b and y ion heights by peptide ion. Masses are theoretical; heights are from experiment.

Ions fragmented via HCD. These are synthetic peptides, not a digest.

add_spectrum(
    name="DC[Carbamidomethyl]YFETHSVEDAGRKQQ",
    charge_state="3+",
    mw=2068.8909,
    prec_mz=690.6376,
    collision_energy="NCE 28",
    ions={
    147.076: (0.110, "y1"),
    275.135: (0.020, "y2"),
    276.065: (0.620, "b2"),
    344.198: (0.140, "y6^2"),
    401.712: (0.050, "y7^2"),
    403.230: (0.020, "y3"),
    439.128: (0.170, "b3"),
    466.233: (0.040, "y8^2"),
    515.767: (0.020, "y9^2"),
    559.283: (0.060, "y10^2"),
    586.197: (0.030, "b4"),
    616.353: (0.050, "y5"),
    627.813: (0.230, "y11^2"),
    678.337: (0.340, "y12^2"),
    687.390: (0.130, "y6"),
    742.858: (0.400, "y13^2"),
    802.417: (0.090, "y7"),
    816.392: (0.980, "y14^2"),
    897.924: (1.000, "y15^2"),
    931.459: (0.120, "y8"),
    962.418: (0.030, "b16^2"),
    1030.528: (0.050, "y9"),
    1117.560: (0.080, "y10")
}
)

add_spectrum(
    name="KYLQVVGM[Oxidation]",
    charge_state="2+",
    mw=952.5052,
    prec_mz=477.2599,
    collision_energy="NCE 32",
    ions={
    166.053: (0.560, "y1"),
    223.075: (1.000, "y2"),
    292.166: (0.050, "b2"),
    322.143: (0.170, "y3"),
    405.250: (0.060, "b3"),
    421.212: (0.050, "y4"),
    533.308: (0.090, "b4"),
    632.377: (0.240, "b5"),
    731.445: (0.100, "b6"),
    788.466: (0.050, "b7")
}
)

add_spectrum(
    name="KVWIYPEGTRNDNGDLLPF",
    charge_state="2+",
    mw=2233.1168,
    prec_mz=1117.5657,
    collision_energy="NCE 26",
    ions={
    263.139: (0.273, "y2"),
    376.223: (0.023, "y3"),
    414.250: (0.023, "b3"),
    527.334: (0.068, "b4"),
    690.397: (0.114, "b5"),
    873.416: (0.091, "b15^2"),
    929.958: (0.159, "b16^2"),
    986.500: (1.000, "b17^2"),
    1035.026: (0.023, "b18^2")
}
)

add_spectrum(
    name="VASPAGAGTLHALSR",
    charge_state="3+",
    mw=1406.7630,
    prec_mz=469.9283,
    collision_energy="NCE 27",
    ions={
    171.113: (0.400, "b2"),
    175.119: (0.020, "y1"),
    258.145: (0.150, "b3"),
    262.151: (0.030, "y2"),
    292.169: (0.060, "y5^2"),
    348.711: (0.020, "y6^2"),
    375.235: (0.040, "y3"),
    399.235: (0.020, "y7^2"),
    427.746: (0.070, "y8^2"),
    446.272: (0.130, "y4"),
    463.264: (0.080, "y9^2"),
    491.775: (0.490, "y10^2"),
    527.294: (0.570, "y11^2"),
    575.820: (1.000, "y12^2"),
    583.331: (0.140, "y5"),
    619.336: (0.640, "y13^2"),
    654.855: (0.170, "y14^2"),
    696.415: (0.060, "y6"),
    797.463: (0.040, "y7"),
    854.484: (0.120, "y8"),
    925.521: (0.040, "y9"),
    982.543: (0.110, "y10"),
    1053.580: (0.050, "y11")
}
)

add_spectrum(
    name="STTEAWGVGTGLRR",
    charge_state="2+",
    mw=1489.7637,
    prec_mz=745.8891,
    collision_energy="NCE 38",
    ions={
    175.119: (1.000, "y1"),
    189.087: (0.278, "b2"),
    290.135: (0.111, "b3"),
    331.220: (0.033, "y2"),
    379.735: (0.044, "y7^2"),
    408.246: (0.167, "y8^2"),
    419.177: (0.278, "b4"),
    490.214: (0.211, "b5"),
    501.286: (0.322, "y9^2"),
    536.804: (0.711, "y10^2"),
    601.325: (0.144, "y11^2"),
    602.373: (0.111, "y5"),
    651.849: (0.300, "y12^2"),
    659.395: (0.511, "y6"),
    676.294: (0.056, "b6"),
    702.373: (0.111, "y13^2"),
    758.463: (0.089, "y7"),
    815.485: (0.400, "y8"),
    832.384: (0.022, "b8"),
    1001.564: (0.211, "y9"),
    1072.601: (0.122, "y10"),
    1201.644: (0.056, "y11"),
    1302.691: (0.022, "y12"),
    1316.659: (0.100, "b13")
}
)

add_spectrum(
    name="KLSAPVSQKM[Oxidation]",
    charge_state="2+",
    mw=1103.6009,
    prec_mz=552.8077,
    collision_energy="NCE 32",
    ions={
    166.053: (0.896, "y1"),
    242.186: (0.259, "b2"),
    294.148: (0.414, "y2"),
    329.218: (0.103, "b3"),
    353.184: (0.069, "y6^2"),
    400.255: (0.259, "b4"),
    422.207: (0.103, "y3"),
    509.239: (0.379, "y4"),
    596.377: (0.224, "b6"),
    608.307: (0.103, "y5"),
    683.409: (0.121, "b7"),
    705.360: (1.000, "y6"),
    776.397: (0.207, "y7"),
    811.467: (0.259, "b8"),
    863.429: (0.758, "y8"),
    939.562: (0.190, "b9"),
    976.513: (0.310, "y9")
}
)

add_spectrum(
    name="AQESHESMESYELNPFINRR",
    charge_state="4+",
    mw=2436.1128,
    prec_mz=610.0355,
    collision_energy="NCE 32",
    ions={
    175.119: (0.080, "y1"),
    200.103: (0.230, "b2"),
    329.146: (0.030, "b3"),
    341.643: (0.030, "b6^2"),
    385.159: (0.050, "b7^2"),
    401.738: (0.180, "y6^2"),
    441.239: (0.030, "y10^3"),
    458.759: (0.130, "y7^2"),
    515.201: (0.040, "b9^2"),
    515.301: (0.520, "y8^2"),
    553.237: (0.010, "b5"),
    558.717: (0.010, "b10^2"),
    579.823: (0.710, "y9^2"),
    661.354: (0.500, "y10^2"),
    674.655: (0.190, "y16^3"),
    682.279: (0.070, "b6"),
    703.665: (0.110, "y17^3"),
    704.870: (1.000, "y11^2"),
    746.680: (0.140, "y18^3"),
    789.366: (0.010, "y19^3"),
    802.468: (0.060, "y6"),
    834.912: (0.160, "y13^2"),
    878.428: (0.370, "y14^2"),
    900.352: (0.090, "b8"),
    916.511: (0.010, "y7"),
    942.949: (0.290, "y15^2"),
    1011.479: (0.030, "y16^2"),
    1029.394: (0.060, "b9"),
    1116.426: (0.040, "b10")
}
)

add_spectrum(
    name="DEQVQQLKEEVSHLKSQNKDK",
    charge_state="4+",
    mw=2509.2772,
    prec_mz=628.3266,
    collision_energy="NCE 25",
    ions={
    147.113: (0.094, "y1"),
    245.077: (0.412, "b2"),
    262.140: (0.024, "y2"),
    373.135: (0.212, "b3"),
    472.204: (0.071, "b4"),
    549.307: (0.024, "y9^2"),
    557.300: (0.106, "y14^3"),
    592.823: (0.059, "y10^2"),
    632.336: (0.047, "y5"),
    637.681: (0.094, "y16^3"),
    642.357: (0.059, "y11^2"),
    680.367: (0.376, "y17^3"),
    706.878: (0.035, "y12^2"),
    713.390: (0.776, "y18^3"),
    719.368: (0.024, "y6"),
    756.077: (1.000, "y19^3"),
    771.400: (0.094, "y13^2"),
    835.447: (0.047, "y14^2"),
    847.463: (0.024, "y7"),
    891.989: (0.035, "y15^2"),
    1020.048: (0.024, "y17^2")
}
)

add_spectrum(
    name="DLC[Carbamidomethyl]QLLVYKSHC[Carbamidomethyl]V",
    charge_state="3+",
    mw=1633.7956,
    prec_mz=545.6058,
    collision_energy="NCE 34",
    ions={
    118.086: (0.661, "y1"),
    229.118: (0.857, "b2"),
    278.117: (0.821, "y2"),
    315.655: (0.054, "y5^2"),
    389.149: (0.196, "b3"),
    397.187: (0.232, "y6^2"),
    415.176: (0.447, "y3"),
    446.721: (0.268, "y7^2"),
    502.208: (0.554, "y4"),
    503.263: (0.232, "y8^2"),
    559.805: (0.268, "y9^2"),
    623.834: (0.214, "y10^2"),
    630.303: (0.607, "y5"),
    703.850: (0.857, "y11^2"),
    760.392: (0.036, "y12^2"),
    793.366: (1.000, "y6"),
    892.435: (0.643, "y7"),
    1005.519: (0.464, "y8"),
    1118.603: (0.268, "y9")
}
)

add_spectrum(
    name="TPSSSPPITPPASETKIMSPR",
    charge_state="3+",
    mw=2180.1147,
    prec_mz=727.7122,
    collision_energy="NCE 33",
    ions={
    175.119: (0.090, "y1"),
    199.108: (0.180, "b2"),
    272.172: (0.530, "y2"),
    286.140: (0.080, "b3"),
    359.204: (0.060, "y3"),
    366.215: (0.010, "y6^2"),
    373.172: (0.060, "b4"),
    416.739: (0.020, "y7^2"),
    460.204: (0.120, "b5"),
    490.244: (0.120, "y4"),
    524.776: (0.020, "y9^2"),
    557.257: (0.040, "b6"),
    560.295: (0.020, "y10^2"),
    603.328: (0.170, "y5"),
    608.821: (0.200, "y11^2"),
    654.309: (0.020, "b7"),
    657.348: (1.000, "y12^2"),
    707.872: (0.120, "y13^2"),
    731.423: (0.050, "y6"),
    767.393: (0.070, "b8"),
    812.940: (0.160, "y15^2"),
    832.471: (0.100, "y7"),
    846.446: (0.010, "b17^2"),
    861.466: (0.710, "y16^2"),
    868.441: (0.110, "b9"),
    961.514: (0.050, "y8"),
    1048.546: (0.090, "y9"),
    1119.583: (0.090, "y10"),
    1216.635: (0.230, "y11"),
    1313.688: (0.340, "y12"),
    1414.736: (0.080, "y13")
}
)

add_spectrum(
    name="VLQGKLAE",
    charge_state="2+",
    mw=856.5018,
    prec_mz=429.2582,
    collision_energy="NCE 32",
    ions={
    148.060: (0.420, "y1"),
    213.160: (0.557, "b2"),
    219.098: (0.159, "y2"),
    323.182: (0.068, "y6^2"),
    332.182: (0.114, "y3"),
    341.218: (0.114, "b3"),
    379.724: (0.125, "y7^2"),
    398.240: (0.034, "b4"),
    460.277: (0.239, "y4"),
    517.298: (1.000, "y5"),
    526.335: (0.011, "b5"),
    639.419: (0.045, "b6"),
    645.357: (0.625, "y6"),
    710.456: (0.023, "b7"),
    758.441: (0.216, "y7")
}
)

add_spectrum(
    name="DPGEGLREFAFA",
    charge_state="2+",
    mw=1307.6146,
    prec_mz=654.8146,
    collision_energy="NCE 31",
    ions={
    213.087: (0.260, "b2"),
    237.123: (0.830, "y2"),
    270.108: (0.260, "b3"),
    308.160: (0.060, "y3"),
    399.151: (0.230, "b4"),
    427.704: (0.120, "b8^2"),
    456.173: (0.050, "b5"),
    501.238: (0.220, "b9^2"),
    536.757: (0.600, "b10^2"),
    597.301: (0.270, "y11^2"),
    610.291: (0.260, "b11^2"),
    740.373: (0.160, "y6"),
    853.457: (0.090, "y7"),
    854.400: (0.120, "b8"),
    910.478: (0.670, "y8"),
    1001.469: (0.190, "b9"),
    1039.521: (0.150, "y9"),
    1072.506: (1.000, "b10"),
    1096.542: (0.420, "y10")
}
)

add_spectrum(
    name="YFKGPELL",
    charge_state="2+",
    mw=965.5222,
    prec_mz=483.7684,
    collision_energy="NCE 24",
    ions={
    132.102: (0.850, "y1"),
    245.186: (0.320, "y2"),
    311.139: (0.240, "b2"),
    361.679: (0.140, "b6^2"),
    402.237: (0.020, "y7^2"),
    418.221: (0.410, "b7^2"),
    439.234: (0.040, "b3"),
    471.281: (0.030, "y4"),
    496.255: (0.030, "b4"),
    528.303: (0.080, "y5"),
    656.398: (0.960, "y6"),
    722.351: (0.800, "b6"),
    803.466: (0.410, "y7"),
    835.435: (1.000, "b7")
}
)

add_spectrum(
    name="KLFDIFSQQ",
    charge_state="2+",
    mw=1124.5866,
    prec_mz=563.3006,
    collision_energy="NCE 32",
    ions={
    147.076: (1.000, "y1"),
    242.186: (0.050, "b2"),
    275.135: (0.130, "y2"),
    362.167: (0.150, "y3"),
    382.721: (0.020, "b6^2"),
    389.255: (0.150, "b3"),
    426.237: (0.040, "b7^2"),
    504.282: (0.280, "b4"),
    509.235: (0.090, "y4"),
    617.366: (0.610, "b5"),
    764.434: (0.420, "b6"),
    851.466: (0.180, "b7"),
    979.525: (0.160, "b8")
}
)